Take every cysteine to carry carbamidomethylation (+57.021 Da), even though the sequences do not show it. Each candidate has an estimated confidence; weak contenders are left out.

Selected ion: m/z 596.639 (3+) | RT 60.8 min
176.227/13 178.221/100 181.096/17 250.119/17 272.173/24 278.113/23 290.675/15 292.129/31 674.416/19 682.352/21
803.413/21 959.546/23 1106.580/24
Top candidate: YQNYIM[+15.9949]EGVK[+114.0429]ATIK (85%)
Elemental formula: C79H126N20O25S
Calculated mass: 1786.8924 Da
Backbone bonds with an ion: 4 of 13
Taxon: Homo sapiens
Measured neutral mass: 1786.895 Da
Residues the ladder does not order: Y1-Q2, N3-I5, E7-V9, K10-K14
Identified fragments: b2 (292.13), y9 (1106.58), y8 (959.55), y5 (674.42)

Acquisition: Sample origin: Homo sapiens. The sample: strain: HEK293T; material: cells; genotype: mysterin wild type overexpression; extract: K-ε-GG ubiquitin remnant peptide enrichment. Peptides were produced with trypsin as the protease. MS2 spectra: HCD, acquired on Orbitrap Fusion Lumos.